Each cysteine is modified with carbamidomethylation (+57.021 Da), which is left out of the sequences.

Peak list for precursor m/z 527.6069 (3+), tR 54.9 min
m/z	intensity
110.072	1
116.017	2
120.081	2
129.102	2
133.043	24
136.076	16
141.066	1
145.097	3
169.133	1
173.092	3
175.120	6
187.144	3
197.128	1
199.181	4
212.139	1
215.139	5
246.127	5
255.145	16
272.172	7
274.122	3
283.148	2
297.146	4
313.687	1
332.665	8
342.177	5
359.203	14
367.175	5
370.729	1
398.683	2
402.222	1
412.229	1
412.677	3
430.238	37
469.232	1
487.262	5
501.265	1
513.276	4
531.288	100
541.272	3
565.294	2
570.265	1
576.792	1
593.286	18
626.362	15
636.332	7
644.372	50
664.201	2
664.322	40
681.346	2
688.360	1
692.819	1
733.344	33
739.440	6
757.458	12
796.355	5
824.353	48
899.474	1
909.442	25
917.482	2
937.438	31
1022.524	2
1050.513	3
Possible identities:
1. RCLYACLLTASPR	99%
PTMs: only the fixed ones
Calculated monoisotopic mass: 1579.7963 Da
Cleavages seen: 9 of 12
Peaks accounted for: {"imm C(cam)": 133.043, "imm Y": 136.076, "TA-CO internal": 145.097, "TA internal": 173.092, "y1": 175.120, "LT-CO internal": 187.144, "LT-H2O internal": 197.128, "LT internal": 215.139, "CL-CO internal": 246.127, "y2-NH3": 255.145, "y2": 272.172, "CL internal": 274.122, "b4^2": 297.146, "y6-H2O^2": 313.687, "b5^2": 332.665, "y3-NH3": 342.177, "y3": 359.203, "y4-H2O": 412.229, "b6^2": 412.677, "y4": 430.238, "y5-H2O": 513.276, "y5": 531.288, "a4": 565.294, "b4": 593.286, "y6-H2O": 626.362, "a5": 636.332, "y6": 644.372, "b5": 664.322, "y7-H2O": 739.440, "y7": 757.458, "a6": 796.355, "b6": 824.353, "y8-H2O": 899.474, "a7": 909.442, "y8": 917.482, "b7": 937.438, "a8": 1022.524, "b8": 1050.513}

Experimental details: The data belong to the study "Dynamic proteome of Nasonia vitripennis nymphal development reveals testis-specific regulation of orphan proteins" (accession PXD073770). The origin of the sample is Nasonia vitripennis. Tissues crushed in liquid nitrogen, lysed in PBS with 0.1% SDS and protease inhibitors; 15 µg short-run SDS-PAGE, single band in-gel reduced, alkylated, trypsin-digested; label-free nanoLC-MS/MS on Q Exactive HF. The enzyme used for digestion was trypsin. Instrument | Q Exactive HF.